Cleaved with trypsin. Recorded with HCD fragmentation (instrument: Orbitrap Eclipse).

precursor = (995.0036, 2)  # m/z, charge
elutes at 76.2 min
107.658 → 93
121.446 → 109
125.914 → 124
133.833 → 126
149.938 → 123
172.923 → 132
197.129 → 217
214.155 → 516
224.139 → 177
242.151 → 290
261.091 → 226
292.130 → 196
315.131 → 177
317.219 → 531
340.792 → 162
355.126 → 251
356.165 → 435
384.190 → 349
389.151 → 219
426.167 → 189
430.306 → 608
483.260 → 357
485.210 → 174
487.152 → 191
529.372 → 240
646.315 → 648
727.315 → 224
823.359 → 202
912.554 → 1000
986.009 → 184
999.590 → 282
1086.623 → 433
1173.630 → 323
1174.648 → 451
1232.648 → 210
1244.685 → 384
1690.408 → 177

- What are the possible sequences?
  QLMEQDASSSPSAQVIGLK
Match probability: 0.99

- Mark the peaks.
  214.155 [a2+] | 224.139 [b2-H2O+] | 242.151 [b2+] | 261.091 [internal ME] | 315.131 [internal QDA] | 317.219 [y3+] | 356.165 [b3-NH3+] | 384.190 [internal PSAQ] | 389.151 [internal MEQ] | 430.306 [y4+] | 483.260 [internal PSAQV] | 485.210 [b4-NH3+] | 529.372 [y5+] | 727.315 [b6-H2O+] | 912.554 [y9+] | 986.009 [prec-H2O++] | 999.590 [y10+] | 1086.623 [y11+] | 1244.685 [y13+]